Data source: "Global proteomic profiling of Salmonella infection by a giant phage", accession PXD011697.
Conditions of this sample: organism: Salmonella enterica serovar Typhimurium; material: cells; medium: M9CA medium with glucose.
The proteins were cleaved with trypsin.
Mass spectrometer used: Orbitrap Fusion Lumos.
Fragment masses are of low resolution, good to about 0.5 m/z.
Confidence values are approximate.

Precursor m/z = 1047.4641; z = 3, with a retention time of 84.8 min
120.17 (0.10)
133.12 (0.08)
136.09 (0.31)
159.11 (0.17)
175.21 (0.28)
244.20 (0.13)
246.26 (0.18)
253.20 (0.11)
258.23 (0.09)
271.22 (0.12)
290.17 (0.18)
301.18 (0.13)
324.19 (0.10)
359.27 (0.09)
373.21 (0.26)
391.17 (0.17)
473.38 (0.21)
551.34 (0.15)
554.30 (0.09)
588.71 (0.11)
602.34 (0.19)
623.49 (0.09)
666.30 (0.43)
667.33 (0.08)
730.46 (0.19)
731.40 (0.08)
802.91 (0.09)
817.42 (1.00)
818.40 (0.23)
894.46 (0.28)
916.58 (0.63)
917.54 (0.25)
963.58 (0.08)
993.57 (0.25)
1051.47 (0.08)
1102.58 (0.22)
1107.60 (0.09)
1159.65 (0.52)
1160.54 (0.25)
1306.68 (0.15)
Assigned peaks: 175.21 [y1 +R] | 246.26 [y2 +A] | 359.27 [y3 +L] | 473.38 [y4 +N] | 602.34 [y5 +E] | 730.46 [y6 +Q] | 817.42 [y7 +S] | 916.58 [y8 +V] | 1102.58 [y9 +W] | 1159.65 [y10 +G] | 1306.68 [y11 +F] | 301.18 [b3 +NDA] | 551.34 [b5 +LH] | 666.30 [b6 +D] | 894.46 [b8 +PM] | 993.57 [b9 +V] | 1107.60 [b10 +N] | 554.30 [b10²⁺] | 802.91 [b14²⁺] | 120.17 [F immonium] | 136.09 [Y immonium] | 159.11 [W immonium] | 667.33 [b6 13C] | 731.40 [y6 13C] | 818.40 [y7 13C] | 917.54 [y8 13C] | 1160.54 [y10 13C]
Suggested sequence: NDALHDPMVNSSYC(cam)ETFGWVSQENLAR
Confidence: 99%
Modifications: carbamidomethylation on C14
Precursor mass error: -1.9 ppm
Bond coverage: 18 of 26
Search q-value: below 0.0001
Observed mass: 3139.370 Da
Stretches of unproven order: N1-A3, L4-H5, P7-M8, S11-C14, E15-T16